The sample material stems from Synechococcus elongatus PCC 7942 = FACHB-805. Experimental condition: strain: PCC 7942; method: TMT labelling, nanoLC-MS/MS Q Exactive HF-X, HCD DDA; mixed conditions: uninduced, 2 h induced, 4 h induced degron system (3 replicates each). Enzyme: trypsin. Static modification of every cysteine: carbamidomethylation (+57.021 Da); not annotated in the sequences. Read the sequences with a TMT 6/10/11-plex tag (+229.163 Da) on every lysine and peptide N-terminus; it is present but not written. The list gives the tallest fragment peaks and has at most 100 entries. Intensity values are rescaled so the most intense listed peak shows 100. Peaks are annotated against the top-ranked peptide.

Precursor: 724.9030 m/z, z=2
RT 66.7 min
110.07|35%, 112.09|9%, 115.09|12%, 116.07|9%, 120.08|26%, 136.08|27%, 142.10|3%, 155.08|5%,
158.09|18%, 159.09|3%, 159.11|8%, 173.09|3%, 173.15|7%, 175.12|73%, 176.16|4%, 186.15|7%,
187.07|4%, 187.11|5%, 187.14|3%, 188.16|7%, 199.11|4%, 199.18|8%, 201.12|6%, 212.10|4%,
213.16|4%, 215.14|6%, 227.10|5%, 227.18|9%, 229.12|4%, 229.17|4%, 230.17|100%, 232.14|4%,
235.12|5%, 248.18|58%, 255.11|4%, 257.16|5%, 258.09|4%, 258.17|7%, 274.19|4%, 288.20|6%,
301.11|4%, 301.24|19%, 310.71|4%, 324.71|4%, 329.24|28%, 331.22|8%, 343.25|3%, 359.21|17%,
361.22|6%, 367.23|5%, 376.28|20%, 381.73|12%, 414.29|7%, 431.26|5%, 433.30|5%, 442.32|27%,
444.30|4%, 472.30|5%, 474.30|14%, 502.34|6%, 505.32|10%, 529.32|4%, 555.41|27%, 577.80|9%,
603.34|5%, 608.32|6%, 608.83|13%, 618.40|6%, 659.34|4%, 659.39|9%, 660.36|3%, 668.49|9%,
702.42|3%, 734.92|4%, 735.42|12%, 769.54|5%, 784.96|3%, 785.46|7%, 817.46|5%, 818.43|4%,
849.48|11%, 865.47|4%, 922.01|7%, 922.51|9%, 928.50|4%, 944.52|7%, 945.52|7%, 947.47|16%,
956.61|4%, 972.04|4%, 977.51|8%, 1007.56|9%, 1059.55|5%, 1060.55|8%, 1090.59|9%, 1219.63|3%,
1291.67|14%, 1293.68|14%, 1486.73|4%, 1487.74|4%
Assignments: 175.12 = y1 | 288.20 = y2 | 502.34 = y4 | 947.47 = b6 | 158.09 = y1-NH3 | 112.09 = imm(R-NH3) | 230.17 = intact tag
Call: M[Oxidation]VNQQTLTLR 55% or something unlisted 45%
Observed mass: 1447.791 Da
Likely co-fragmented peptide: VLLITADRDQNVELSVR [z=3] - 274.19 = y2 | 361.22 = y3 | 442.32 = b2 | 474.30 = y4 | 555.41 = b3 | 603.34 = y5 | 668.49 = b4 | 702.42 = y6 | 769.54 = b5 | 944.52 = y8 | 1059.55 = y9